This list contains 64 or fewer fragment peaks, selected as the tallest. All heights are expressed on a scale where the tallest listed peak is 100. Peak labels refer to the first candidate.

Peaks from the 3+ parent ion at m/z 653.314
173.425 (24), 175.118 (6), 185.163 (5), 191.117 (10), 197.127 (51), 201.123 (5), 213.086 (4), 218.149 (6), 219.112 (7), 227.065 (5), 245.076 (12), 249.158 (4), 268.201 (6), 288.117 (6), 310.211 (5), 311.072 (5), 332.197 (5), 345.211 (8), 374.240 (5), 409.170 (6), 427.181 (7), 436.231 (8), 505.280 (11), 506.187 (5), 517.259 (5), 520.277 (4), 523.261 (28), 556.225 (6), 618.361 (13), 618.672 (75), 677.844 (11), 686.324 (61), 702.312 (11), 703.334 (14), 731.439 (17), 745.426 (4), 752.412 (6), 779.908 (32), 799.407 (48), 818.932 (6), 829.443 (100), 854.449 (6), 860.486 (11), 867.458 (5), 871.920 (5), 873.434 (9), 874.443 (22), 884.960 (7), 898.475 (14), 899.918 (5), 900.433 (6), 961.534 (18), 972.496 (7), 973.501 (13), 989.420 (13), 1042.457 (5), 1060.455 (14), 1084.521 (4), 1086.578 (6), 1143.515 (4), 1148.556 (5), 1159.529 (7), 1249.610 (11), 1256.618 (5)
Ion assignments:
ion	m/z
y5	686.324
y6	799.407
y4	523.261
y7	898.475
b11	1060.455
b10	989.420
b7	702.312
a2	191.117
y3	436.231
b12	1159.529
b2	219.112
internal TAD	288.117
y1	175.118
y11	1256.618
b11-H2O	1042.457
b5	506.187
Rank 1: FAN[Deamidated]GDPVTADAVIYSFNR [95%]
Modifications: deamidation on N3; Molecular formula: C88H128N22O29; Calculated mass: 1956.9218 Da; Intensity explained: 29%; Cleavages seen: 10 of 17; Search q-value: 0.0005; Species: [Clostridium] asparagiforme

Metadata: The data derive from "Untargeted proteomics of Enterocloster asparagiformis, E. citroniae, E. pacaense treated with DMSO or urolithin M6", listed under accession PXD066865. Sample details: material: cell lysate; treatment: vehicle (DMSO); time: 4 h. Digestion protease: trypsin. Source instrument: Orbitrap Fusion.